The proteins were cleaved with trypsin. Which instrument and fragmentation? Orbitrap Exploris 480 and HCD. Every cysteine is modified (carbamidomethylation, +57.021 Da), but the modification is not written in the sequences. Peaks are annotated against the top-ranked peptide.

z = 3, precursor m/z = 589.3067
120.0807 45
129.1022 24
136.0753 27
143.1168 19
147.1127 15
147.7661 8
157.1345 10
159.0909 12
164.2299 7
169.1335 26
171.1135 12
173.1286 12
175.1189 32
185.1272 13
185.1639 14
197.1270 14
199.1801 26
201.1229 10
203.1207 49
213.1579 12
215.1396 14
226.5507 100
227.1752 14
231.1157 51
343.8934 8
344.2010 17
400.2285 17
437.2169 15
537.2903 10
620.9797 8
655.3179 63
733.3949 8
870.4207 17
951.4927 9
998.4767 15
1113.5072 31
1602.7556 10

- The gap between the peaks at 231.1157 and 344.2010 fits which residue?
  The spacing comes out at 113.0853. That corresponds to leucine or isoleucine (L/I), residue mass 113.0841.

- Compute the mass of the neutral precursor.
  1764.898 Da, which is the difference m/z − 1.00728 multiplied by 3.

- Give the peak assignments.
  175.12	y1+
400.23	y4+
537.29	y5+
870.42	y8+
998.48	y9+
1113.51	y10+
655.32	y12++
231.12	b2+
344.20	b3+
203.12	a2+
169.13	int(PV-CO)
185.16	int(VI-CO)
197.13	int(PV)
199.18	int(IL-CO)
213.16	int(VI)
227.18	int(IL)
120.08	F immonium

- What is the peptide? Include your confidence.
  MVILPVDQGFEHGPAR [99%]

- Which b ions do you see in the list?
  b2 and b3.

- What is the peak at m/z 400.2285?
  The peak at m/z 400.2285 is the ion y4+, which here means the last 4 residues (GPAR), charge 1+.

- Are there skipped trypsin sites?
  Missed sites: 0.

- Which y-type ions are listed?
  y1, y4, y5, y8, y9, y10 and y12.